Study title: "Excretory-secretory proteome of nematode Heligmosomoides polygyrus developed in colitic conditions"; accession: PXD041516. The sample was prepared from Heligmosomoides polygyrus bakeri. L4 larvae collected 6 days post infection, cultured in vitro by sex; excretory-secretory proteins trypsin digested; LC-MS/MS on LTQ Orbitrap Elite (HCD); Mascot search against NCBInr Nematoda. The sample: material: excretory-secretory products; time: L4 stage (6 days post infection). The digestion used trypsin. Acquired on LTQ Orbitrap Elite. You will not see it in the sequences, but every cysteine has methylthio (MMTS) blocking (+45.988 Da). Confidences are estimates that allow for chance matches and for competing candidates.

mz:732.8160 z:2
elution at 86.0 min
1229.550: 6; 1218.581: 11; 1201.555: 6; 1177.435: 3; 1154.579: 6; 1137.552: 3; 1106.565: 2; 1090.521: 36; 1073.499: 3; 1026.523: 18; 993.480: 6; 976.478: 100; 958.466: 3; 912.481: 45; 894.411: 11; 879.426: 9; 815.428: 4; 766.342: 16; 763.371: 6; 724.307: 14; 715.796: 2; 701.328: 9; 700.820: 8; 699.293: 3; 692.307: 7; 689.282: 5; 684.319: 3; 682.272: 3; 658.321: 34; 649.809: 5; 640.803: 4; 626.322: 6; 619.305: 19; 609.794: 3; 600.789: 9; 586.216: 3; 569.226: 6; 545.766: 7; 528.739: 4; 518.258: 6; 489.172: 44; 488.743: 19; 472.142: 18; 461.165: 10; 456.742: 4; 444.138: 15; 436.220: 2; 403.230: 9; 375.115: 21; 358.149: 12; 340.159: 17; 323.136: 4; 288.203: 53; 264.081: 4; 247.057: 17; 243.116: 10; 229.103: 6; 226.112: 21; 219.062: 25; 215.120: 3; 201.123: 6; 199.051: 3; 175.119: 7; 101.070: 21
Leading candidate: CPQNPLM(+15.99)TDDLR
Reliability: 65%
Close rivals: CPQNPLM(+15.99)TDDIR 30%
What each peak is under the best match: 976.478 (y8), 288.203 (y2), 912.481 (y8-CH4SO), 1090.521 (y9), 658.321 (y11 2+), 219.062 (a2), 375.115 (b3), 101.070 (imm. Q), 488.743 (y8 2+), 619.305 (y5), 1026.523 (y9-CH4SO), 247.057 (b2), 340.159 (int PQN), 766.342 (y6), 724.307 (precursor-NH3 2+), 1218.581 (y10), 879.426 (y7), 403.230 (y3), 600.789 (y10-H2O 2+), 700.820 (precursor-CH4SO 2+), 175.119 (y1), 545.766 (y9 2+), 626.322 (y11-CH4SO 2+), 518.258 (y4), 1201.555 (y10-NH3), 1154.579 (y10-CH4SO), 649.809 (y11-NH3 2+), 689.282 (int PLM(+15.99)TDD), 456.742 (y8-CH4SO 2+), 815.428 (y7-CH4SO), 1177.435 (b10), 958.466 (y8-H2O), 682.272 (b6-NH3), 609.794 (y10 2+), 699.293 (b6), 586.216 (b5), 1073.499 (y9-NH3)